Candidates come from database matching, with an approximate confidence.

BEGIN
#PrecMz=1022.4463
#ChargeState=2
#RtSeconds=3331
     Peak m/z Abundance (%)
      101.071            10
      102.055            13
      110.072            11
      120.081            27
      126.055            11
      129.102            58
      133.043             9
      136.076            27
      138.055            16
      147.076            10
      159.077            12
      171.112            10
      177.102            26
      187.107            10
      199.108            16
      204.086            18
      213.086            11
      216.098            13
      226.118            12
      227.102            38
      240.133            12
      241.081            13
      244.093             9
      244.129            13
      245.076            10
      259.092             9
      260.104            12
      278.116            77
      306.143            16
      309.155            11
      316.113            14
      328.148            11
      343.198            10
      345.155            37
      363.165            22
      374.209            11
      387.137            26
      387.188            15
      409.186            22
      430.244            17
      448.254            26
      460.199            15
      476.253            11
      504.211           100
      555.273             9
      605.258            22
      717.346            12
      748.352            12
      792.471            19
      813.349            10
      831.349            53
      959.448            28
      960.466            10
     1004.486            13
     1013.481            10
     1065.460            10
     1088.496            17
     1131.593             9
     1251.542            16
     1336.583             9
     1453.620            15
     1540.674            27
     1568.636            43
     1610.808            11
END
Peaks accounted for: y_2+ +C[Carbamidomethyl]V at 278.116, y_4+ +PE at 504.211, y_5+ +T at 605.258, y_7+ +PE at 831.349, y_8+ +K at 959.448, y_9+ +E at 1088.496, y_10+ +Y at 1251.542, y_12+ +SD at 1453.620, y_13+ +D at 1568.636, b_3+ +GFT at 306.143, b_4+ +G at 363.165, b_5+ +I at 476.253, b_14+ at 1540.674, y_2-H2O+ at 260.104, y_7-H2O+ at 813.349, b_4-H2O+ at 345.155, a_2+ at 177.102, a_5+ at 448.254, int(TG) at 159.077, int(GI) at 171.112, int(TP) at 199.108, int(PE) at 227.102, int(PET) at 328.148, int(TGID) at 387.188, E immonium at 102.055, F immonium at 120.081, C(cam) immonium at 133.043, Y immonium at 136.076
Suggested sequence: GFTGIDSDYEKPETPEC[Carbamidomethyl]V
Certainty: almost certain
Modifications: carbamidomethylation on C17
Chemical formula: C88H130N20O34S
Mass error: +0.1 ppm
Intensity explained: 60%
Bonds covered: 11 of 17
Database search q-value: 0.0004
Neutral mass: 2042.878 Da
Residues the ladder does not order: G1-T3, S7-D8, P12-E13, P15-E16, C17-V18

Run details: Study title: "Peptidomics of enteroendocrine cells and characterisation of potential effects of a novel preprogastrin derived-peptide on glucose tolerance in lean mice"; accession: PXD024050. This sample is of Mus musculus origin. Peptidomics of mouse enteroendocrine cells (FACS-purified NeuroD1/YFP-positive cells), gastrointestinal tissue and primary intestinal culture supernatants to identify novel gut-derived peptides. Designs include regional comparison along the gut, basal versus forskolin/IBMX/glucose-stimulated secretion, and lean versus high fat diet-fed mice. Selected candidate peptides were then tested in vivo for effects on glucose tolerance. The experiment did not involve protease digestion of the sample. The measurements were made on Q Exactive.